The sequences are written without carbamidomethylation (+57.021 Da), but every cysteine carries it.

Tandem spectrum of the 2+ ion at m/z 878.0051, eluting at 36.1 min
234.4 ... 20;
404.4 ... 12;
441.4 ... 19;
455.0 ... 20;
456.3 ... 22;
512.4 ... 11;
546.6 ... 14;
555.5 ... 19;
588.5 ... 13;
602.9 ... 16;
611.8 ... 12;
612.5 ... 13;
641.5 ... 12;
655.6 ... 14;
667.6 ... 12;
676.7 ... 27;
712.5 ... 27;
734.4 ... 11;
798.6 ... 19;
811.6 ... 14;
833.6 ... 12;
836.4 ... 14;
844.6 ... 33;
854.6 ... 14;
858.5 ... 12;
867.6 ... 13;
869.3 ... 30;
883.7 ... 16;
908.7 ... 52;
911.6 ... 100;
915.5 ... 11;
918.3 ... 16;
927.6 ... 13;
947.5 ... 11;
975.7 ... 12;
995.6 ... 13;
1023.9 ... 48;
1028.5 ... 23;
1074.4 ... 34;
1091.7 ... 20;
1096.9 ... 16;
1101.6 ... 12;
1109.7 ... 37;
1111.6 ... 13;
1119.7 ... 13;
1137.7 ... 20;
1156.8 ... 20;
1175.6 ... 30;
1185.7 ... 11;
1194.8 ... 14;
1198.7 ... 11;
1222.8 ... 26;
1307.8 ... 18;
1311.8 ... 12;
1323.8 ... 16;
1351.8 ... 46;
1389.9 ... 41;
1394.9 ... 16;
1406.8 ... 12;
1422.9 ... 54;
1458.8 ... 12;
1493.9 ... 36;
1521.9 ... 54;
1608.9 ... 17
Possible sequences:
1) ISNVRDLLPTLEAVSK, probability 99%
Modifications: none
Elemental formula: C77H135N21O25
Precursor mass error: +1.1 ppm
Matched intensity: 44%
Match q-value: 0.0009
Observed mass: 1753.996 Da
Residues the ladder does not order: I1-R5, D6-L7, P9-T10
Assigned peaks: 234.4 [y2], 404.4 [y4], 456.3 [b8(2+)], 555.5 [b10(2+)], 676.7 [b12(2+)], 798.6 [b7], 844.6 [y8], 869.3 [parent-H2O(2+)], 911.6 [b8], 1091.7 [b10-H2O], 1109.7 [b10], 1185.7 [y11], 1194.8 [a11], 1222.8 [b11], 1351.8 [b12], 1394.9 [a13], 1422.9 [b13], 1493.9 [a14], 1521.9 [b14], 1608.9 [b15]

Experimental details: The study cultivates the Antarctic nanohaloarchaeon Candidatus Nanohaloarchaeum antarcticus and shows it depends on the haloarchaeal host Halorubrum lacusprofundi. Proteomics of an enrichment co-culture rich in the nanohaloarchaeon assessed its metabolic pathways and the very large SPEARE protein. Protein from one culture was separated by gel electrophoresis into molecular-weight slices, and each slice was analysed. Conditions of this sample: run type: fraction series; organism: Candidatus Nanohaloarchaeum antarcticus with Halorubrum lacusprofundi (enrichment co-culture); material: cells (whole cell protein extract); extract: SDS-PAGE gel slice, in-gel trypsin digest; fraction: gel slice 52-95 kDa. The digesting enzyme was trypsin. Instrument = Orbitrap Fusion Lumos. Fragments were measured at unit resolution, so match them within 0.5 m/z.